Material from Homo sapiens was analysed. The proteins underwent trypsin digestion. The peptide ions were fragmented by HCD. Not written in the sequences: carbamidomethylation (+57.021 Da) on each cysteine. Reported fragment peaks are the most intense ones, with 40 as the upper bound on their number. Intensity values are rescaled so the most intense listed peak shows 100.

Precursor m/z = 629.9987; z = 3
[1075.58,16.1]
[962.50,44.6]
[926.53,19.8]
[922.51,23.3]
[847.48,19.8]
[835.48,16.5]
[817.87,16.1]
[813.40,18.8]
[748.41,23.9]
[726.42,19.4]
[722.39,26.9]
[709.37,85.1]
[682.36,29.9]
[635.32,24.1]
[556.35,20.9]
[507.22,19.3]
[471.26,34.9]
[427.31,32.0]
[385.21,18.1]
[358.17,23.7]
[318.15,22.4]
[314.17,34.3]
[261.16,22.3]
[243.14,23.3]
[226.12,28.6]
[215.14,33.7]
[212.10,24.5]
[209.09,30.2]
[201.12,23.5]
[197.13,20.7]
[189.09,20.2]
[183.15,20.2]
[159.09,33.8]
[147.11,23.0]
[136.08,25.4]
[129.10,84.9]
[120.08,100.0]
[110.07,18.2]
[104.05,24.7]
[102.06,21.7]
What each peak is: 709.37 = y12^2+ | 129.10 = y1-H2O | 962.50 = y8 | 471.26 = b4 | 682.36 = b6 | 226.12 = b2-NH3 | 104.05 = imm M | 635.32 = y5 | 748.41 = y6 | 358.17 = b3 | 147.11 = y1 | 261.16 = y2 | 847.48 = y7 | 507.22 = y4 | 813.40 = b7 | 1075.58 = y9
Candidate: NKDIPNMLDVLKDMNK [very high]
Precursor error: +7.9 ppm; Share of listed intensity explained: 45%; Backbone bonds with an ion: 11 of 15; Protein: Mitochondrial fission regulator 2 (MTFR2, Q6P444); Protein positions: 267-282; Organism: Homo sapiens